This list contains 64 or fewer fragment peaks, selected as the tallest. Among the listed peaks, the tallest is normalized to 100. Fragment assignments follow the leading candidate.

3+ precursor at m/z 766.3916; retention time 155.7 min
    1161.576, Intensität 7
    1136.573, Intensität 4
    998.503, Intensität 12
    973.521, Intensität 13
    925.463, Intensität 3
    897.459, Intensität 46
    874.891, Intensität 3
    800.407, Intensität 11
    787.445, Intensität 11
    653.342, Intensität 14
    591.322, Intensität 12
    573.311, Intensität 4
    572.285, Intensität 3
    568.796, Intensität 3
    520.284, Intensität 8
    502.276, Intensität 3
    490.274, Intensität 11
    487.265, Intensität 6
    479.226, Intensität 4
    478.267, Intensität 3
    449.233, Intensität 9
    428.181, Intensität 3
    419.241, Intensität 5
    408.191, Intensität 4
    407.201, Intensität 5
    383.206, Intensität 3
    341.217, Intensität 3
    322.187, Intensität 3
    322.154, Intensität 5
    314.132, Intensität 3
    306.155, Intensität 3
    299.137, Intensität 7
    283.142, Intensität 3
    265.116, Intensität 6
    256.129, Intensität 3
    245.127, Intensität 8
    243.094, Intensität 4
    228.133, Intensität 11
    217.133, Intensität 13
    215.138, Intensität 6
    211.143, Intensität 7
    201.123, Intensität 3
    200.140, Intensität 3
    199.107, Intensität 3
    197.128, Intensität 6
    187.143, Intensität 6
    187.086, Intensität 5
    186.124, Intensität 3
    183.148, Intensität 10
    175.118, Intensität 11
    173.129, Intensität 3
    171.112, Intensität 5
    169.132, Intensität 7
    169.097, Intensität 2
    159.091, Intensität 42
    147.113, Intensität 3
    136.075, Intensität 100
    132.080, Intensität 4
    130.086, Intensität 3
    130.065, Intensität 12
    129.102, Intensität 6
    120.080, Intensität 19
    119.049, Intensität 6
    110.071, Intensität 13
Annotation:
- 175.118: y1
- 419.241: y3
- 490.274: y4
- 653.342: y5
- 800.407: y6
- 897.459: y7
- 449.233: y7++
- 998.503: y8
- 1161.576: y9
- 199.107: b2
- 407.201: b4
- 520.284: b5
- 591.322: b6
- 787.445: b8
- 973.521: b9
- 487.265: b9++
- 1136.573: b10
- 568.796: b10++
- 572.285: y9-H2O++
- 502.276: b5-H2O
- 573.311: b6-H2O
- 171.112: a2
- 169.097: PA internal
- 169.132: PV-CO internal
- 197.128: PV internal
- 217.133: PF-CO internal
- 245.127: PF internal
- 265.116: YT internal
- 306.155: PAH internal
- 322.187: AHI internal
- 383.206: PVW internal
- 408.191: PFY internal
- 428.181: YYT internal
- 479.226: PFYA internal
- 110.071: imm(H)
- 120.080: imm(F)
- 136.075: imm(Y)
- 159.091: imm(W)
Match: TPAHIAPVWYYTPFYAMLR (prob. 99%)
Molecular formula: C113H157N25O25S; Theoretical neutral mass: 2296.1503 Da; Error: +1.2 ppm; Intensity explained: 78%; Backbone bonds with an ion: 14 of 18; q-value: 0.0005; Observed mass: 2296.153 Da; Residues the ladder does not order: T1-P2, A3-H4, P7-V8, M17-L18

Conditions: Proteolysis was carried out with trypsin. Setup: Q Exactive, HCD.